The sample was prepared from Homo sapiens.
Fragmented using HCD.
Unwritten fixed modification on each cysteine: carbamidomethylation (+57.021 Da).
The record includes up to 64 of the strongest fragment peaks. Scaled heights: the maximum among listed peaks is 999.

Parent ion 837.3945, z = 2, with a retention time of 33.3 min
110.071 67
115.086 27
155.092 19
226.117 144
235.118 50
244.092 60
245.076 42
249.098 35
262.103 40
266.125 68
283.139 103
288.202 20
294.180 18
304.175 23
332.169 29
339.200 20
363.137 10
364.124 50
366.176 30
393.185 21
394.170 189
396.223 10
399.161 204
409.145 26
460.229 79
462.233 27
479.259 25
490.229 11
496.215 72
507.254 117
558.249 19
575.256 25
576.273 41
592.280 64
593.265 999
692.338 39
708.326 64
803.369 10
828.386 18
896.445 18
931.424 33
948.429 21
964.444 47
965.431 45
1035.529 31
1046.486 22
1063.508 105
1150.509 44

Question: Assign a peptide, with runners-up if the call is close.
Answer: {"QGPQLSDQQVPPHQD": 0.99}

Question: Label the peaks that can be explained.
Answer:
ion	m/z
y2	262.103
y3	399.161
y4	496.215
y5	593.265
y6	692.338
y10	1150.509
b3	283.139
y2-H2O	244.092
y2-NH3	245.076
y5-H2O	575.256
y7-NH3	803.369
y8-NH3	931.424
b4-H2O	393.185
b4-NH3	394.170
b5-NH3	507.254
b7-H2O	708.326
b9-H2O	964.444
b9-NH3	965.431
b10-H2O	1063.508
precursor-H2O(2+)	828.386
internal PQ	226.117
internal PH	235.118
internal HQ	266.125
internal VPP	294.180
internal PPH	332.169
internal PQL	339.200
internal GPQL	396.223
internal PPHQ	460.229
imm(H)	110.071

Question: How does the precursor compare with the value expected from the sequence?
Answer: Referenced to the computed m/z of 837.3975, the error is -3.6 ppm.

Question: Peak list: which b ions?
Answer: b3.

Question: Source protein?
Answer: Ras-related protein Rab-3A (RAB3A, P20336), residues 203 to 217.